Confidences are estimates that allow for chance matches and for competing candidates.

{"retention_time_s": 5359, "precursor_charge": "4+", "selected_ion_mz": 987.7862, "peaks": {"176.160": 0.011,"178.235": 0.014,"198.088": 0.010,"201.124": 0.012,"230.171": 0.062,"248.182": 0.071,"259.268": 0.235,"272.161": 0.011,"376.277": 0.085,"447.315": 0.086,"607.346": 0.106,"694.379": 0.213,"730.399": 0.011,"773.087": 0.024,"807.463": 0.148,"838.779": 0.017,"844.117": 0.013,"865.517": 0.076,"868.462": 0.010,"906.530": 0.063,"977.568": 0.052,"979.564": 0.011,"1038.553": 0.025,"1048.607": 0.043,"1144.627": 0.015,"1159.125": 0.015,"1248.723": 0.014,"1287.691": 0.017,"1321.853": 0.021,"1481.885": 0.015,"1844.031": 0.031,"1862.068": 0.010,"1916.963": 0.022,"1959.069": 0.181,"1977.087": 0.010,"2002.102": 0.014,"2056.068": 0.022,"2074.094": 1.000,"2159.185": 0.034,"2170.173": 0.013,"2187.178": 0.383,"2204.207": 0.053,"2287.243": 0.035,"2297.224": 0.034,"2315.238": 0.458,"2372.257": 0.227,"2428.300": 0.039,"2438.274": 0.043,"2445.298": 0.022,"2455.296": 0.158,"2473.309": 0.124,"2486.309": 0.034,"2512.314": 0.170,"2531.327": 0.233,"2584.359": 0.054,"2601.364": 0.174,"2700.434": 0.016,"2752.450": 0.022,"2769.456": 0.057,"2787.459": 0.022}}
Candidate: [TMT6plex]-YK[TMT6plex]DK[TMT6plex]VC[Carbamidomethyl]TFNDDIQGTGAVSLAAVLSC[Carbamidomethyl]AK[TMT6plex]
P(correct): 0.99
Formula: C162[13C]16H291N39[15N]4O52S2
Monoisotopic mass: 3947.1308 Da
Precursor mass error: -3.8 ppm
Matched intensity: 81%
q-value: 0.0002
Protein match: NAD-dependent malic enzyme 3 (malS, O34389)
Position in protein: 263-290
Taxon: Bacillus subtilis
Residues whose order the peaks leave open: Y1-D3, K4-V5, T7-N9
Explained peaks:
m/z 201.12: SL internal
m/z 230.17: cleaved tag
m/z 272.16: SLA internal
m/z 376.28: y1
m/z 447.32: y2
m/z 607.35: y3
m/z 694.38: y4
m/z 807.46: y5
m/z 844.12: b16 3+
m/z 865.52: b3
m/z 906.53: y6
m/z 977.57: y7
m/z 1048.61: y8
m/z 1248.72: y10
m/z 1321.85: b5
m/z 1481.89: b6
m/z 1844.03: b9
m/z 1959.07: b10
m/z 2056.07: b11-H2O
m/z 2074.09: b11
m/z 2159.19: a12
m/z 2187.18: b12
m/z 2287.24: a13
m/z 2297.22: b13-H2O
m/z 2315.24: b13
m/z 2372.26: b14
m/z 2445.30: a15
m/z 2455.30: b15-H2O
m/z 2473.31: b15
m/z 2512.31: b16-H2O
m/z 2584.36: b17-NH3
m/z 2601.36: b17
m/z 2700.43: b18
m/z 2769.46: b19-H2O
m/z 2787.46: b19

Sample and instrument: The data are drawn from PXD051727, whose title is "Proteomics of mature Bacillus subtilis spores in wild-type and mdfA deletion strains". Source species: Bacillus subtilis PY79. Recorded for this sample: strain: PY79; material: mature spores; extract: high pH reversed-phase peptide fraction; fraction: 7. Protease: trypsin. Measurements were performed with Orbitrap Fusion as the instrument.